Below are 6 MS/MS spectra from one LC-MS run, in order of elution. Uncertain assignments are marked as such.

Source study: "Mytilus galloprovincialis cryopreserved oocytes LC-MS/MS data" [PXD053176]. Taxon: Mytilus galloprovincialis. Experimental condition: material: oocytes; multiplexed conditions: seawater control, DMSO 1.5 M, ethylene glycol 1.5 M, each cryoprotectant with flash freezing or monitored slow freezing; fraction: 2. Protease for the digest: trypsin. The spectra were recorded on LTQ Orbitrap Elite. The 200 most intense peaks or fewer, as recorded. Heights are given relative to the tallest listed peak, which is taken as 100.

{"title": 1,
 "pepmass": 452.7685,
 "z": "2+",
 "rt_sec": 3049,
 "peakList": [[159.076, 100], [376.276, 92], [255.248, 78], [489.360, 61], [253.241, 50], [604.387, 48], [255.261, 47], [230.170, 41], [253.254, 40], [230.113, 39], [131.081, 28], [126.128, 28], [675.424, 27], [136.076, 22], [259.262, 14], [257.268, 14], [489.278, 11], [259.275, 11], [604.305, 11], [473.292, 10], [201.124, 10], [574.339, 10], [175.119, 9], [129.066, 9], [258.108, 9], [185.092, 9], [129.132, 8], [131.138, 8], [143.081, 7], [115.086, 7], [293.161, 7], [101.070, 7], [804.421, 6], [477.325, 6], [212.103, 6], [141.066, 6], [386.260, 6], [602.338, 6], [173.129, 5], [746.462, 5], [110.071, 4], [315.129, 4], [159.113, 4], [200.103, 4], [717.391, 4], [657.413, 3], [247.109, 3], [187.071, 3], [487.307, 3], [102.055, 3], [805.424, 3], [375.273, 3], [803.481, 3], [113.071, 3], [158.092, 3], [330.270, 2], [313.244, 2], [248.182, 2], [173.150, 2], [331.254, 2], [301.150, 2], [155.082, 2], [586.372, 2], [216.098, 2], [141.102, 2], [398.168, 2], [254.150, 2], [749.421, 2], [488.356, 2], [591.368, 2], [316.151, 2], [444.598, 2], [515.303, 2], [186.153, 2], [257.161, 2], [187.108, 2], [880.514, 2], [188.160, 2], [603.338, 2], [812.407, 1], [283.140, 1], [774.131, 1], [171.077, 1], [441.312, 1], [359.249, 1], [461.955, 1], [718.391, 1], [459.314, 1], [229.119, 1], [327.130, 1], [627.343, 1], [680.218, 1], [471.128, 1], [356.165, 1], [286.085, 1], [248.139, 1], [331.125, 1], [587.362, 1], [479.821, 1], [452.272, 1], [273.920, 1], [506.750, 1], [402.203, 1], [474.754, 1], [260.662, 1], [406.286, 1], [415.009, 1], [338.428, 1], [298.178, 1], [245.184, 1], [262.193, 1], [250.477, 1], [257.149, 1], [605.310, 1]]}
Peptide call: SAAADLK[+229.1629] - 98%
PTMs: a TMT 6/10/11-plex tag on K7; Calculated mass: 903.5228 Da; Precursor error: -0.4 ppm
Annotation: b2 at 159.076 | y1 at 376.276 | y2 at 489.360 | y3 at 604.387 | intact tag at 230.170 | b3 at 230.113 | tag reporter at 126.128 | y4 at 675.424 | internal DL-CO at 201.124 | internal AAD at 258.108 | tag reporter at 129.132 | tag reporter at 131.138 | internal AA at 143.081 | internal AA-CO at 115.086 | b3-H2O at 212.103 | b2-H2O at 141.066 | y5 at 746.462 | y4-H2O at 657.413 | internal AD at 187.071 | b4 at 301.150 | y3-H2O at 586.372 | b5-H2O at 398.168 | b4-H2O at 283.140 | y1-NH3 at 359.249 | internal DL at 229.119 | y3-NH3 at 587.362

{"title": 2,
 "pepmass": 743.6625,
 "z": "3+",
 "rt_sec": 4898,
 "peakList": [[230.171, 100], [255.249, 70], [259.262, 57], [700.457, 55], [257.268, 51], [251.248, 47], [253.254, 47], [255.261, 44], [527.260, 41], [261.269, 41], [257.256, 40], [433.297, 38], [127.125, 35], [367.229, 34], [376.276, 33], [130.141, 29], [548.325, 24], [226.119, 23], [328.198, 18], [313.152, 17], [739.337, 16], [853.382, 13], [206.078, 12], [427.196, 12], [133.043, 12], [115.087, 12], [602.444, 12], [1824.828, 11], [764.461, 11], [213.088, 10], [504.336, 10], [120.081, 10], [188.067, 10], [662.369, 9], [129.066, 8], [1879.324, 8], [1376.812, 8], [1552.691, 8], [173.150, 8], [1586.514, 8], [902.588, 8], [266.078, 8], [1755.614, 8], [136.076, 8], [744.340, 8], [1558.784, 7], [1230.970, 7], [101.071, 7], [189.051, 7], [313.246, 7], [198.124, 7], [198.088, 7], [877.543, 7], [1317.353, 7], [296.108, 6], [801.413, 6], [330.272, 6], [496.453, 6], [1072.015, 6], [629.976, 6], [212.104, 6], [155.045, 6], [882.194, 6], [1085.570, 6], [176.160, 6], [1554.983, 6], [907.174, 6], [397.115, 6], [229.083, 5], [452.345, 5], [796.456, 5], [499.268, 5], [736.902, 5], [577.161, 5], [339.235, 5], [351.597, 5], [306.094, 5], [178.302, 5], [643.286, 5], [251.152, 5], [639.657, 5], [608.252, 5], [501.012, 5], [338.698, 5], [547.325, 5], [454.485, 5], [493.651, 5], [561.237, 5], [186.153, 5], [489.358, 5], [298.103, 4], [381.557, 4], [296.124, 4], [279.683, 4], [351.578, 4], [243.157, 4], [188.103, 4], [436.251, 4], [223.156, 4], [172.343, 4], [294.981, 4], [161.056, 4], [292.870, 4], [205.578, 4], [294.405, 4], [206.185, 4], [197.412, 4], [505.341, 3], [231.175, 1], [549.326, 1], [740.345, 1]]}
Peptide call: [+229.1629]-HC[+57.0215]PDNQ[+0.9840]FDC[+57.0215]YNN[+0.9840]GK[+229.1629] - 50% / [+229.1629]-HC[+57.0215]PDNQFDC[+57.0215]YN[+0.9840]N[+0.9840]GK[+229.1629] - 40%
The peaks do not settle the modification site.
Annotation, assuming the first: intact tag at 230.171 | b2 at 527.260 | y2 at 433.297 | tag reporter at 127.125 | b1 at 367.229 | y1 at 376.276 | tag reporter at 130.141 | y3 at 548.325 | b4 at 739.337 | b5 at 853.382 | b5(2+) at 427.196 | C(cam) immonium at 133.043 | F immonium at 120.081 | y4 at 662.369 | Y immonium at 136.076 | a2 at 499.268 | a1 at 339.235 | intact tag M+1 at 231.175 | y3 M+1 at 549.326 | b4 M+1 at 740.345

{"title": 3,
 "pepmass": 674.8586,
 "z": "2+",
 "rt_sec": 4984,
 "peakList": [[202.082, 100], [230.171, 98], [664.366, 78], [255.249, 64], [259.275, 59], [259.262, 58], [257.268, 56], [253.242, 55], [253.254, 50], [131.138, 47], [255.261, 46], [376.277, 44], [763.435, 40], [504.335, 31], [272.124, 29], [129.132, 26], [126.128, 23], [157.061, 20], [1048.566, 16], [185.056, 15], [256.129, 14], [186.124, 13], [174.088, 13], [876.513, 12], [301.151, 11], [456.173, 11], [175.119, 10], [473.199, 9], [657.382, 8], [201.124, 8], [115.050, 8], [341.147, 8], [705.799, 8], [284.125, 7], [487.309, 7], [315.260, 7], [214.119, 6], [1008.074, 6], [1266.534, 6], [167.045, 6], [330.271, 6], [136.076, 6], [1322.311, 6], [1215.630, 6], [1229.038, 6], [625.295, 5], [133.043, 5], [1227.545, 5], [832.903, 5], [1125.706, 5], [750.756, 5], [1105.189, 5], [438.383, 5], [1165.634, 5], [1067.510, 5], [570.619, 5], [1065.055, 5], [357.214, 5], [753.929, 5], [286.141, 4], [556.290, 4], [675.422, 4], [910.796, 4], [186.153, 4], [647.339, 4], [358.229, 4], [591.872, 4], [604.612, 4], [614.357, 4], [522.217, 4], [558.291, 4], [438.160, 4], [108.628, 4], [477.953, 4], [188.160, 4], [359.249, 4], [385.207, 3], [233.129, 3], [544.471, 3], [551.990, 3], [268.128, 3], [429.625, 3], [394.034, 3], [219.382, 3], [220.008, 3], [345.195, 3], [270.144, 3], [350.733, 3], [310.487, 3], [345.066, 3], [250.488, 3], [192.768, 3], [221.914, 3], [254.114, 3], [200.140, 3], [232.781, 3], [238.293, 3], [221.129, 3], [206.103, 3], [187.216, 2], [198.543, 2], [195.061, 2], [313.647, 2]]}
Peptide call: SNVGDIVC[+57.0215]QK[+229.1629] - 99%
PTMs: carbamidomethylation on C8 and a TMT 6/10/11-plex tag on K10; Calculated mass: 1347.7019 Da; Precursor error: +0.5 ppm
Annotation: b2 at 202.082 | intact tag at 230.171 | y3 at 664.366 | tag reporter at 131.138 | y1 at 376.277 | y4 at 763.435 | y2 at 504.335 | internal VGD at 272.124 | tag reporter at 129.132 | tag reporter at 126.128 | y7 at 1048.566 | b2-NH3 at 185.056 | a2 at 174.088 | y5 at 876.513 | b3 at 301.151 | b5-NH3 at 456.173 | b5 at 473.199 | b4-NH3 at 341.147 | b3-NH3 at 284.125 | y2-NH3 at 487.309 | C(cam) immonium at 133.043 | internal GDI at 286.141 | y3-NH3 at 647.339 | y1-NH3 at 359.249 | internal VGDI at 385.207

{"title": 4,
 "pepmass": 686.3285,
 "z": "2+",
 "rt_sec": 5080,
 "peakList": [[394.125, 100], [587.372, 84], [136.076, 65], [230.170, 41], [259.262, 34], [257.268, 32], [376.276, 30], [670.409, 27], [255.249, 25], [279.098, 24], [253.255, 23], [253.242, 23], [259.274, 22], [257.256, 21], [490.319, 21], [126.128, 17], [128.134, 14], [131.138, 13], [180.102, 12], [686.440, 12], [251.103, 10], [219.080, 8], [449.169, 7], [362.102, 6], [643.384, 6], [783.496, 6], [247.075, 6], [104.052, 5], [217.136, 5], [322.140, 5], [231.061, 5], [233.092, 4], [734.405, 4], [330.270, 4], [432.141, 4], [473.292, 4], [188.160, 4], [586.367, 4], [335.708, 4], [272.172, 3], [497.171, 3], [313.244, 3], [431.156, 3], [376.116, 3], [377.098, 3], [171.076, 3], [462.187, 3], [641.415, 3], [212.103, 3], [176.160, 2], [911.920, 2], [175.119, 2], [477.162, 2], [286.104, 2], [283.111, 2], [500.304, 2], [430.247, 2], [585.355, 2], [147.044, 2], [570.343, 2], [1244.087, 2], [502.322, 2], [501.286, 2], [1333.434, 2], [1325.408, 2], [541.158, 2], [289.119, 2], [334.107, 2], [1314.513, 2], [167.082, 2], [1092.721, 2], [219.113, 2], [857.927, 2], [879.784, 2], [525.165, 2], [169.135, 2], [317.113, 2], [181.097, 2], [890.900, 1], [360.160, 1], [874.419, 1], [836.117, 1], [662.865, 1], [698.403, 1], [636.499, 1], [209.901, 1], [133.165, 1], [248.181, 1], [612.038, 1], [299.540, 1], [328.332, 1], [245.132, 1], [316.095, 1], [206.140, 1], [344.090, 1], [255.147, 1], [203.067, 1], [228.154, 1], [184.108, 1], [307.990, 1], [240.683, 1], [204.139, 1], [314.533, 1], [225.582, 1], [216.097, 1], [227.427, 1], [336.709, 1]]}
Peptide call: YDDMIM[+15.9949]PNK[+229.1629] - 99%
PTMs: oxidation on M6 and a TMT 6/10/11-plex tag on K9; Calculated mass: 1370.6413 Da; Precursor error: +0.8 ppm
Annotation: b3 at 394.125 | y3 at 587.372 | Y immonium at 136.076 | intact tag at 230.170 | y1 at 376.276 | y4-CH4SO at 670.409 | b2 at 279.098 | y2 at 490.319 | tag reporter at 126.128 | tag reporter at 128.134 | tag reporter at 131.138 | a2 at 251.103 | internal DM-CO at 219.080 | internal DDM at 362.102 | y5-CH4SO at 783.496 | internal DM at 247.075 | M immonium at 104.052 | internal MI-CO at 217.136 | internal DD at 231.061 | y4 at 734.405 | y2-NH3 at 473.292 | a4 at 497.171 | b3-H2O at 376.116 | internal PN at 212.103 | y3-NH3 at 570.343 | b4 at 525.165 | internal DMI at 360.160 | internal MI at 245.132 | internal DD-CO at 203.067 | internal PN-CO at 184.108

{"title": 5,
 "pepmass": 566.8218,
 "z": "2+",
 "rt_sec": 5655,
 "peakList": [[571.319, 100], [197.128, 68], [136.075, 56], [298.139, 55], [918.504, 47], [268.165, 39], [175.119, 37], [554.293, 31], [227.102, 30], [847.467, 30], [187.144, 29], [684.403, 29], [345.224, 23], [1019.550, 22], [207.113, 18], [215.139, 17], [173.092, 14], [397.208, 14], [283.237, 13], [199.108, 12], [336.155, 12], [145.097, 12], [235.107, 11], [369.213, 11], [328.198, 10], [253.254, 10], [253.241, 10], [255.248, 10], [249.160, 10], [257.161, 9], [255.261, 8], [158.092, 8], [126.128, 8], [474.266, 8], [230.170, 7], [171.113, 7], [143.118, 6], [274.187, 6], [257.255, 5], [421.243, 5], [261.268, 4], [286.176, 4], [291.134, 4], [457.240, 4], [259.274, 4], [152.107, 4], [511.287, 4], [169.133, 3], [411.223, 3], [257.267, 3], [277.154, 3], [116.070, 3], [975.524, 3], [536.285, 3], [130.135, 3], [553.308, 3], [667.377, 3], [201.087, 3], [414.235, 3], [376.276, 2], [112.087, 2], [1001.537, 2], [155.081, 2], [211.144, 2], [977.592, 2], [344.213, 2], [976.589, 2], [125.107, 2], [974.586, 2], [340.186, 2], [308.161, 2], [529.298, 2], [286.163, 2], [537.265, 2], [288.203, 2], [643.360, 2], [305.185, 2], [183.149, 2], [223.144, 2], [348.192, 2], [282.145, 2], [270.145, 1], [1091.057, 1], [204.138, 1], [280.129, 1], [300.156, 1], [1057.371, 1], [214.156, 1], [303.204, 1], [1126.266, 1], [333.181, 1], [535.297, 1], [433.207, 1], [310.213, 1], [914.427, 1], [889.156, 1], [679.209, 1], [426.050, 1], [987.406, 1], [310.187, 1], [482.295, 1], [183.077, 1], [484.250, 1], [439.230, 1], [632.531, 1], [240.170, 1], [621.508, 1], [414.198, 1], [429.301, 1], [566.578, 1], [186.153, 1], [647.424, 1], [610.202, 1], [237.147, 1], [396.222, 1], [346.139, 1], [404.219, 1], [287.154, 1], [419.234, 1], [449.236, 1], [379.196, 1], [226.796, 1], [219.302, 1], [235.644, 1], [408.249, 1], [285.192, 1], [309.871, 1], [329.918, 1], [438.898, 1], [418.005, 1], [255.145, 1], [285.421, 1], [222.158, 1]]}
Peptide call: ITAYIPEAVR - 99%
PTMs: none; Calculated mass: 1131.6288 Da; Precursor error: +0.2 ppm
Annotation: y5 at 571.319 | b2-H2O at 197.128 | Y immonium at 136.075 | internal PEA at 298.139 | y8 at 918.504 | b3-H2O at 268.165 | y1 at 175.119 | y5-NH3 at 554.293 | internal PE at 227.102 | y7 at 847.467 | a2 at 187.144 | y6 at 684.403 | y3 at 345.224 | y9 at 1019.550 | internal AY-CO at 207.113 | b2 at 215.139 | internal TA at 173.092 | internal PEAV at 397.208 | internal PE-CO at 199.108 | internal TAY at 336.155 | internal TA-CO at 145.097 | internal AY at 235.107 | y3-NH3 at 328.198 | internal YI-CO at 249.160 | y2-NH3 at 257.161 | y1-NH3 at 158.092 | tag reporter at 126.128 | y4 at 474.266 | internal AV at 171.113 | internal AV-CO at 143.118 | y2 at 274.187 | a4 at 421.243 | b3 at 286.176 | y4-NH3 at 457.240 | internal IPEA at 411.223 | internal YI at 277.154 | tag reporter at 130.135 | y5-H2O at 553.308 | y6-NH3 at 667.377 | internal EA at 201.087 | R-NH3 immonium at 112.087 | y9-H2O at 1001.537 | internal TA-H2O at 155.081 | internal IP at 211.144 | internal IPE at 340.186 | y5(2+) at 286.163 | internal IP-CO at 183.149 | internal AYI at 348.192 | internal EAV-H2O at 282.145 | internal PEA-H2O at 280.129 | internal EAV at 300.156 | internal EA-H2O at 183.077 | b4 at 449.236

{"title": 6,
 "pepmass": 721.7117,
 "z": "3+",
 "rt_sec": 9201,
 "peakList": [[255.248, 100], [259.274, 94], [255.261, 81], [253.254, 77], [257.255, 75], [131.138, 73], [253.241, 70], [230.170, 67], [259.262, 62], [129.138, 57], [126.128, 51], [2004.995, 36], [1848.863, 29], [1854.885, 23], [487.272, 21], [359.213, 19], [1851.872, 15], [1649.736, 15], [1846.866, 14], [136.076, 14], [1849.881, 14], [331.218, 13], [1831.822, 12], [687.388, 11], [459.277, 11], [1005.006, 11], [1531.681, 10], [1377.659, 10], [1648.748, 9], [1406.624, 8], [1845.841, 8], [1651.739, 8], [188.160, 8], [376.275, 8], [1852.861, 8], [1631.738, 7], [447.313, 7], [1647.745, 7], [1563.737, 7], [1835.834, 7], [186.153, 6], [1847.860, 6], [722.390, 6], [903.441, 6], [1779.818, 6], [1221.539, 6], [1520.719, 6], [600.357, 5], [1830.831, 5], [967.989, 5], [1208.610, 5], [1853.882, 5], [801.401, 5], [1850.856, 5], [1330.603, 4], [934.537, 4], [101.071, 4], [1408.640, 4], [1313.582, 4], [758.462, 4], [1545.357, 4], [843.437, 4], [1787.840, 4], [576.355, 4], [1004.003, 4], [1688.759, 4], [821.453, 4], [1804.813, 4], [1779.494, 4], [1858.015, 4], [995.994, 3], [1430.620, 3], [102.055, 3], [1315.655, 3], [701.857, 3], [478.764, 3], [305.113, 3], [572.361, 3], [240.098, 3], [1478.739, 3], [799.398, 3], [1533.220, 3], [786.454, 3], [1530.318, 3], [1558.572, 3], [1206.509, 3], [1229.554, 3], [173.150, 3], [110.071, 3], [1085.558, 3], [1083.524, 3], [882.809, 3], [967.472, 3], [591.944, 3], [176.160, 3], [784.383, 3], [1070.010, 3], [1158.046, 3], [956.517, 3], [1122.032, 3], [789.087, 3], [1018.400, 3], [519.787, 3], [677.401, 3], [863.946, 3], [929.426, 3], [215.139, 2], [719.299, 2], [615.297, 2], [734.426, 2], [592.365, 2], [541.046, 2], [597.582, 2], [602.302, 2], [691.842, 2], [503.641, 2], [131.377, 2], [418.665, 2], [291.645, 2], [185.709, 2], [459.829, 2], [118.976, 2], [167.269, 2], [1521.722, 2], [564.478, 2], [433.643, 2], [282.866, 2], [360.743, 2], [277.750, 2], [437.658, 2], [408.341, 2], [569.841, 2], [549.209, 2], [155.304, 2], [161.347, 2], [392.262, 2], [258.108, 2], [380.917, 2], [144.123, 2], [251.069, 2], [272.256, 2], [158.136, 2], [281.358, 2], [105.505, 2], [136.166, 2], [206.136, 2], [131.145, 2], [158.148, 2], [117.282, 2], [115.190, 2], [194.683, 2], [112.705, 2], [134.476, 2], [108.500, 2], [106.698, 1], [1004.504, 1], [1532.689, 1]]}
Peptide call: [+229.1629]-EQLSVYEELSGTEAK[+229.1629] + a sodium ion in place of a proton (+21.982 Da) (site open) - 40%
Annotation: tag reporter at 131.138 | intact tag at 230.170 | tag reporter at 129.138 | tag reporter at 126.128 | b2 at 487.272 | b1 at 359.213 | Y immonium at 136.076 | a1 at 331.218 | b4 at 687.388 | a2 at 459.277 | y10 at 1377.659 | y1 at 376.275 | y2 at 447.313 | b3 at 600.357 | y7 at 934.537 | Q immonium at 101.071 | a5 at 758.462 | b14 at 1787.840 | y3 at 576.355 | y6 at 821.453 | E immonium at 102.055 | a3 at 572.361 | b5 at 786.454 | y8 at 1085.558 | y4 at 677.401 | y5 at 734.426 | tag reporter at 131.145